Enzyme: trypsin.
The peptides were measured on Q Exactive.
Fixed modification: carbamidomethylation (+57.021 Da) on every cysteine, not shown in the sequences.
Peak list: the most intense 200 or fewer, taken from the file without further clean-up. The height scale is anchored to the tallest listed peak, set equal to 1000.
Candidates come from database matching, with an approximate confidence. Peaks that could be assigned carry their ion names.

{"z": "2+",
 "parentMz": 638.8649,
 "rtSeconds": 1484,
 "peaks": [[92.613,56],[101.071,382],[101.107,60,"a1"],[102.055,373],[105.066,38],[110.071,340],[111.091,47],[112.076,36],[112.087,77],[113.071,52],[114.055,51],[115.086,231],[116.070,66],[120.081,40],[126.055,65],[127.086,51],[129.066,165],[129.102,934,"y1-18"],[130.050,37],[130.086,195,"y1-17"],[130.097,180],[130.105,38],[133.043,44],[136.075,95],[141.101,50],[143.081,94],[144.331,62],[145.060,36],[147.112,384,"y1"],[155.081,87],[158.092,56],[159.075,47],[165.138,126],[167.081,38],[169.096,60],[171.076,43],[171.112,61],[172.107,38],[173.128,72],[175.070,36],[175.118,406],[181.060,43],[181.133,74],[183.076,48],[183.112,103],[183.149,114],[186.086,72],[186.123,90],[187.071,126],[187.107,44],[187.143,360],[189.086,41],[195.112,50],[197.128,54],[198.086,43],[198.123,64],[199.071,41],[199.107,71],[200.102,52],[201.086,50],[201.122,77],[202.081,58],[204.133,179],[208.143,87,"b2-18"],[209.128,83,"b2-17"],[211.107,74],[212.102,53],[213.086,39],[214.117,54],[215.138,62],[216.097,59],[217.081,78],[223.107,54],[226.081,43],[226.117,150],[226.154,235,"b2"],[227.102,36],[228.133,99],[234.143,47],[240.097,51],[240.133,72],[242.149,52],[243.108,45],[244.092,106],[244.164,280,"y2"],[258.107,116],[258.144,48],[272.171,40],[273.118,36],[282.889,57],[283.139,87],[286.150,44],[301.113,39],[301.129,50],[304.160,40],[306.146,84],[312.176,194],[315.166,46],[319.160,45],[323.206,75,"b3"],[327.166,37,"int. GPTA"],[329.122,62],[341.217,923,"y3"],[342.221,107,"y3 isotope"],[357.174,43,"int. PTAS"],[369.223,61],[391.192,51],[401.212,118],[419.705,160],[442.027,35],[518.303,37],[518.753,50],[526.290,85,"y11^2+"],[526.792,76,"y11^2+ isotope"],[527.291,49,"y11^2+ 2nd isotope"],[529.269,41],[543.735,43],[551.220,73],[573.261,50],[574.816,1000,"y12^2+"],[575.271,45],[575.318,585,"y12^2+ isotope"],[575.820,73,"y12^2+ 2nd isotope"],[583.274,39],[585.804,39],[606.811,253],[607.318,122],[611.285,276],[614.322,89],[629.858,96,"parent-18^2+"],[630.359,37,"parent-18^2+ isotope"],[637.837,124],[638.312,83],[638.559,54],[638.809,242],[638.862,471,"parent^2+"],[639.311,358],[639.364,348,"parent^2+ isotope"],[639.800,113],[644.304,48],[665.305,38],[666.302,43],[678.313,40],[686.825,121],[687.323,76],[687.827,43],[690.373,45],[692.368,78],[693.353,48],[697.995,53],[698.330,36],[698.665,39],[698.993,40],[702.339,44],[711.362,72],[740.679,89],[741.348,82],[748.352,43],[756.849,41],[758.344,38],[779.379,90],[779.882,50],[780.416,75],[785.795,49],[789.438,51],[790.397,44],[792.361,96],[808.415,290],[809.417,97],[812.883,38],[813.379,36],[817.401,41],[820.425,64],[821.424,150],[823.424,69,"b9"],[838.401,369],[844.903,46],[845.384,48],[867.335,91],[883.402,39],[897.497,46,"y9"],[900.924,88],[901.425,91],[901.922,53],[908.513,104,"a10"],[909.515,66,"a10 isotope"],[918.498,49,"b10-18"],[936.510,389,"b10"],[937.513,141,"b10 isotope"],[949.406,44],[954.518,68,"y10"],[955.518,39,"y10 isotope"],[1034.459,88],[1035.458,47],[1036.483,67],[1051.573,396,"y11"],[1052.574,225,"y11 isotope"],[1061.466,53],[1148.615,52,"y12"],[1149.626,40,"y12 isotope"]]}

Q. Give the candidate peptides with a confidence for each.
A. KPPGPTASSLPPK (99%)

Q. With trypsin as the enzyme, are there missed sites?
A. Zero.

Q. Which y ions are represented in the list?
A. y1, y2, y3, y9, y10, y11 and y12.